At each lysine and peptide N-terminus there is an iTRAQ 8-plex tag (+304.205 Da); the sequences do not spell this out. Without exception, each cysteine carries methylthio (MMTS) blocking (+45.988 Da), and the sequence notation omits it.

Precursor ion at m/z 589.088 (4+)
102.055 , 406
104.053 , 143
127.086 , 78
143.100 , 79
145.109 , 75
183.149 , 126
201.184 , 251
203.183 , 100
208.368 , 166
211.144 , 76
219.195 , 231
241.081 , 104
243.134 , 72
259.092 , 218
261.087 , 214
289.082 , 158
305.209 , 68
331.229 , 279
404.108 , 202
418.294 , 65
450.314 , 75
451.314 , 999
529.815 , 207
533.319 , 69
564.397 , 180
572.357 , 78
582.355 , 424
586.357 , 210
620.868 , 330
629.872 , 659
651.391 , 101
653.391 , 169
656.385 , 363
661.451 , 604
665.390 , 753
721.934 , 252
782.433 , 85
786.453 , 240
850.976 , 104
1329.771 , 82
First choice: LDRIQAGLSALEEAMK [99%]
Molecular formula: C88[13C]14H177N27[15N]2O31S | Monoisotopic mass: 2352.3296 Da | Matched intensity: 66% | Observed mass: 2352.323 Da | Order taken from the database: R3-G7
Identified fragments:
y1: 451.314
y2: 582.355
y3: 653.391
y4: 782.433
b1: 418.294
b2: 533.319
b7++: 529.815
b8++: 586.357
b9++: 629.872
b10: 1329.771
b10++: 665.390
b11++: 721.934
b12++: 786.453
b13++: 850.976
b9-H2O++: 620.868
b10-H2O++: 656.385
int EE-H2O: 241.081
int LE: 243.134
int EE: 259.092
immonium E: 102.055
immonium M: 104.053
intact tag: 305.209

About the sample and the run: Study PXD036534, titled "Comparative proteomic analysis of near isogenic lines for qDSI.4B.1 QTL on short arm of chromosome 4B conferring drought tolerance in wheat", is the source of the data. The analysed material came from Triticum aestivum. The sample: strain: near-isogenic line pair qDSI.4B.1-8; material: flag leaf; time: 7 days after anthesis; fraction: 8. Digestion enzyme: trypsin. Spectra were acquired on Q Exactive HF.